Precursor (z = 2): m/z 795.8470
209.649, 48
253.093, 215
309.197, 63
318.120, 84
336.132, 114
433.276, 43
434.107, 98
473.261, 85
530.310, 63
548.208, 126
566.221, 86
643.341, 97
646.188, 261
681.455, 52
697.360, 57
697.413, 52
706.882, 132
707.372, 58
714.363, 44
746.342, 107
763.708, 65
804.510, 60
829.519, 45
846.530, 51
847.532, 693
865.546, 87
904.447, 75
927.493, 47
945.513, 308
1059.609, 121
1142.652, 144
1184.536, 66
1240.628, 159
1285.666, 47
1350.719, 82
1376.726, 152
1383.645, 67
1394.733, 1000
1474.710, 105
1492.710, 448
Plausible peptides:
1. HDT(ph)PDPS(ph)PLR(+6)GAR(+6): 0.90
PTMs: phosphorylation on T3, phosphorylation on S7, a heavy SILAC label on R10 and a heavy SILAC label on R13
Chemical formula: C47[13C]12H97N21O26P2
Precursor mass error: +0.2 ppm
Share of listed intensity explained: 42%
Protein match: BUD13 homolog (BUD13, Q9BRD0)
Precursor neutral mass: 1589.679 Da
Annotated peaks: y3 at 309.197, y6 at 681.455, y8 at 945.513, y8 2+ at 473.261, b2 at 253.093, b3 at 434.107, b5 at 646.188, y8-H3PO4 at 847.532, y8-H2O at 927.493, y10-H3PO4 at 1059.609, y10-H3PO4 2+ at 530.310, y11-H3PO4 at 1240.628, b3-H3PO4 at 336.132, b5-H3PO4 at 548.208

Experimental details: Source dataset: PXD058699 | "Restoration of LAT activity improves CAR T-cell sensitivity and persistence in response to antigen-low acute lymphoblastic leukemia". organism=Homo sapiens. Protease: trypsin. Run on Q Exactive HF-X. Note that fragments of known charge are reported as if singly charged.